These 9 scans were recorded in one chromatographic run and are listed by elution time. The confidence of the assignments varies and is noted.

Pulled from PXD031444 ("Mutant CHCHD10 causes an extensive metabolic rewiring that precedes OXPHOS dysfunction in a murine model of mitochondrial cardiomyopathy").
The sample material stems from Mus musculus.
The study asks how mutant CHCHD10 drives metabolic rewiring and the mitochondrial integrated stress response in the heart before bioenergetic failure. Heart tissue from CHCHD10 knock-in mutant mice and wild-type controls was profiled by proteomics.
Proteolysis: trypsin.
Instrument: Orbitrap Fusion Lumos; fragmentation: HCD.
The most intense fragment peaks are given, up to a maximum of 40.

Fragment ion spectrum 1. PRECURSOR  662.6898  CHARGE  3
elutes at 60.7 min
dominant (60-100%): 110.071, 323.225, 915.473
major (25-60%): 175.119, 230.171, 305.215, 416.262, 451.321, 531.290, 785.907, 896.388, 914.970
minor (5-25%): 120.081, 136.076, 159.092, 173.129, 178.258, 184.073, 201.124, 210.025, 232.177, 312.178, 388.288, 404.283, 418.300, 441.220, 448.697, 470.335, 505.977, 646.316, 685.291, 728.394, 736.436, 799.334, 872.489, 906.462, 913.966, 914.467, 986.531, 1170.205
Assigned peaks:
- 175.12: y1
- 416.26: y3
- 531.29: y4
- 646.32: y5
- 872.49: y7
- 986.53: y8
- 404.28: b1
- 728.39: b10²⁺
- 785.91: b11²⁺
- 305.22: intact tag
Peptide: (tmtpro)-VD(-h2o)VERDNLIDDLQR
Confidence: outside chance, 35%
Other possibilities: (tmtpro)-VDVERD(-h2o)NLIDDLQR, outside chance, 35%; (tmtpro)-VDVE(-h2o)RDNLIDDLQR, outside chance, 20%

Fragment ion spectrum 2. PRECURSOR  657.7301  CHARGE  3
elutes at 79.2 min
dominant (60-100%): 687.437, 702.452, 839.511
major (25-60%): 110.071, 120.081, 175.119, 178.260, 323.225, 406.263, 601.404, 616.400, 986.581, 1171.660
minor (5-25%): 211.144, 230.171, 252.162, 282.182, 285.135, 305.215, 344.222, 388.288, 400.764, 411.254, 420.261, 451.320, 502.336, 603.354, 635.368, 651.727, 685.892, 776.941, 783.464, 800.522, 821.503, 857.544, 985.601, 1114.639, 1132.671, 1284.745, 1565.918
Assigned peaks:
- 175.12: y1
- 502.34: y4
- 601.40: y5
- 702.45: y6
- 839.51: y7
- 420.26: y7²⁺
- 986.58: y8
- 1114.64: y9
- 1171.66: y10
- 1284.75: y11
- 1565.92: y14
- 783.46: y14²⁺
- 406.26: b1
- 616.40: b3
- 687.44: b4
- 800.52: b5
- 857.54: b6
- 985.60: b7
- 1132.67: b8
- 635.37: b9²⁺
- 685.89: b10²⁺
- 821.50: y7-H2O
- 411.25: y7-H2O²⁺
- 776.94: b12-H2O²⁺
- 651.73: prec-H2O³⁺
- 211.14: int. PL
- 282.18: int. PLA
- 285.14: int. FH
- 110.07: H immonium
- 120.08: F immonium
- 305.22: intact tag
Peptide: (tmtpro)-TPLALGQFHTVTLLR
Confidence: secure, 99%

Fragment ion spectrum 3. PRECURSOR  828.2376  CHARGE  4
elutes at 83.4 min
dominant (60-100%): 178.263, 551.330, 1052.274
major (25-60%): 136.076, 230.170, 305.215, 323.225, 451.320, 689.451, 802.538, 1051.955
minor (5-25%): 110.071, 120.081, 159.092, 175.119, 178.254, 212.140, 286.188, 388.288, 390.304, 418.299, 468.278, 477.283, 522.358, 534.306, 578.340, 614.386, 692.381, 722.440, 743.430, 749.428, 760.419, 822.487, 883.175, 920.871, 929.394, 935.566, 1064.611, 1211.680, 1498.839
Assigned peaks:
- 286.19: y2
- 551.33: y5
- 822.49: y8
- 935.57: y9
- 1064.61: y10
- 1211.68: y11
- 578.34: b5²⁺
- 692.38: b7²⁺
- 534.31: y5-NH3
- 120.08: F immonium
- 305.22: intact tag
Peptide: (tmtpro)-AMTK(tmtpro)DNNLLGK(tmtpro)FELTGIPPAPR(me)
Confidence: outside chance, 25%

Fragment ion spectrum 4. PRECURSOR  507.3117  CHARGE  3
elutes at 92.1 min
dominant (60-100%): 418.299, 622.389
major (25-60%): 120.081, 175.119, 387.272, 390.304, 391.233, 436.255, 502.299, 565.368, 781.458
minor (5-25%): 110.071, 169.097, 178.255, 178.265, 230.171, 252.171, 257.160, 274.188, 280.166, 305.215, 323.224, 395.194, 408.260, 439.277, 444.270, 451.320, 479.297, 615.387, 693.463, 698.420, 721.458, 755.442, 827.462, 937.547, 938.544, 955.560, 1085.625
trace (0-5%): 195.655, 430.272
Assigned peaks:
- 175.12: y1
- 274.19: y2
- 387.27: y3
- 502.30: y4
- 615.39: y5
- 698.42: y6
- 955.56: y9
- 418.30: b1
- 565.37: b2
- 622.39: b3
- 721.46: b4
- 257.16: y2-NH3
- 781.46: y7-H2O
- 391.23: y7-H2O²⁺
- 937.55: y9-H2O
- 390.30: a1
- 693.46: a4
- 120.08: F immonium
- 305.22: intact tag
- 938.54: y9-H2O+i
Peptide: (tmtpro)-IFGVTT(-h2o)LDIVR
Confidence: favoured, 75%
Other possibilities: (tmtpro)-IFGVT(-h2o)TLDIVR, outside chance, 15%

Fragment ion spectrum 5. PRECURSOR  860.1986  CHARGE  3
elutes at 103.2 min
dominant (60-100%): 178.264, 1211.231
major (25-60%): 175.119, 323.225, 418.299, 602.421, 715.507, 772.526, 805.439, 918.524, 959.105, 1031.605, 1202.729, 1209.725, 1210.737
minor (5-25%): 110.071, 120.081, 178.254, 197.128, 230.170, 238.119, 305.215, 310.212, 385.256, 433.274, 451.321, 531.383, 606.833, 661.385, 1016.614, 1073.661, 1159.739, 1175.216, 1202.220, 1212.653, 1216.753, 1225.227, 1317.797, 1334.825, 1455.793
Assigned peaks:
- 175.12: y1
- 385.26: y3
- 1334.83: y12
- 959.11: y18²⁺
- 1016.61: y19²⁺
- 433.27: b1
- 661.39: b3
- 805.44: b5
- 918.52: b6
- 1031.61: b7
- 1159.74: y10-NH3
- 1216.75: y11-NH3
- 1317.80: y12-NH3
- 310.21: int. PLV
- 305.22: intact tag
Peptide: (tmtpro)-QLDSGLLLVTGPLVINRVPLR at M+1
Confidence: probable, 90%

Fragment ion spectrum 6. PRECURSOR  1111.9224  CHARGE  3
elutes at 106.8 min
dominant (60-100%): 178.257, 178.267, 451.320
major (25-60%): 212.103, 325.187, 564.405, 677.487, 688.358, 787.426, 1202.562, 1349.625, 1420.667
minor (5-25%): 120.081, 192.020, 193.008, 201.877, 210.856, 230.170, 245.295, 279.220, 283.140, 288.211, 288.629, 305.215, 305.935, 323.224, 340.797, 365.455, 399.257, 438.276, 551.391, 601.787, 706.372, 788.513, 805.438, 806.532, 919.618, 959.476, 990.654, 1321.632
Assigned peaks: none
Peptide: not identified

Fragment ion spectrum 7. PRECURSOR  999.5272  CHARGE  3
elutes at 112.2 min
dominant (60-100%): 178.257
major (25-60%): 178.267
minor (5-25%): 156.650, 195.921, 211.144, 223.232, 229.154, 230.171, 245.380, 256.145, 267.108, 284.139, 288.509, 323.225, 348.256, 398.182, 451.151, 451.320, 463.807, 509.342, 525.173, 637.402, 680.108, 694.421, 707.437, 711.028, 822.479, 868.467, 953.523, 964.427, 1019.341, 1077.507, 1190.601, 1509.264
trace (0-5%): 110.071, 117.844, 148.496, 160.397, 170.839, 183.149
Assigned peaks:
- 451.32: y1
- 637.40: y2
- 694.42: y3
- 822.48: y4
- 953.52: y5
- 267.11: b2
- 964.43: b9
- 1077.51: b10
- 1190.60: b11
- 398.18: int. PWN
- 110.07: H immonium
Peptide: HEPVGVC(cam)GQIIPWNFPLVMQGWK(tmtpro)
Confidence: probable, 90%

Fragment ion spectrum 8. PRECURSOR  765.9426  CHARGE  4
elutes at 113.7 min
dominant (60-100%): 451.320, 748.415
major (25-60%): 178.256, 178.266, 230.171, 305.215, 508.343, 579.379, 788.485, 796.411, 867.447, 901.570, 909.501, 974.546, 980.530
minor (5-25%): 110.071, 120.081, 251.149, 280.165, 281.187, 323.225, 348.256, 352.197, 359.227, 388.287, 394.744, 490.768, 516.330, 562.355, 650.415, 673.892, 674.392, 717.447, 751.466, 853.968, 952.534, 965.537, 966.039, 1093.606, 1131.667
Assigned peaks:
- 451.32: y1
- 579.38: y2
- 650.42: y3
- 751.47: y4
- 1131.67: y8
- 796.41: b7
- 867.45: b8
- 980.53: b9
- 490.77: b9²⁺
- 1093.61: b10
- 965.54: b17²⁺
- 562.36: y2-NH3
- 952.53: a9
- 352.20: int. TIH
- 110.07: H immonium
- 305.22: intact tag
- 966.04: b17²⁺+i
Peptide: RWLPAGDALLQMITIHLPSPVTAQK(tmtpro)
Confidence: probable, 90%

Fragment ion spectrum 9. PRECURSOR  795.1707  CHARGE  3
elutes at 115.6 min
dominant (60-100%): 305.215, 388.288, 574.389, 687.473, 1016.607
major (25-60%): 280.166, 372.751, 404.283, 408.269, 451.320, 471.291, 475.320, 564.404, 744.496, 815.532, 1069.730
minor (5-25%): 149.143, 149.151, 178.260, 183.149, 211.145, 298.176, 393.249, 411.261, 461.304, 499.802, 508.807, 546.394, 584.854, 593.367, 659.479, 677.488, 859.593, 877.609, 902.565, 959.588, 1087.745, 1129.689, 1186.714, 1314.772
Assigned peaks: none
Peptide: no peptide assigned